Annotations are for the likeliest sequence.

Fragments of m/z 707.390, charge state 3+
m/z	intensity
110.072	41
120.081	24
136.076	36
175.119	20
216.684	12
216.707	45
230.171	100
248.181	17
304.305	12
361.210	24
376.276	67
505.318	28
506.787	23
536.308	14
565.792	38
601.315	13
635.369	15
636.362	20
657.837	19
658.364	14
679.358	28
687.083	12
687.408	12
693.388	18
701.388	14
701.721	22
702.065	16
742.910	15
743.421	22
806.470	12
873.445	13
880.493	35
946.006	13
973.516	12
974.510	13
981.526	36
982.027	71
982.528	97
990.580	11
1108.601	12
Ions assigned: imm(H) 110.072, tag ion 230.171, y1 376.276, y2 505.318, b9++ 565.792, b10++ 601.315, y3 636.362, precursor-H2O+++ 701.388, precursor-NH3+++ 701.721, b13++ 742.910, y5 806.470, y7 990.580
Plausible peptides:
#1 (tmt)-GLGHQVATDALVAMEK(tmt) with a sodium ion in place of a proton (+21.982 Da) (unlocalised) (40%)
#2 other (60%)
Measured neutral mass: 2119.148 Da

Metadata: The sample was sourced from Rattus norvegicus. The sample: material: adenohypophysis; multiplexed conditions: negative control and GnRH (gonadorelin) treated. The protease used was trypsin. Measured on Q Exactive HF (HCD).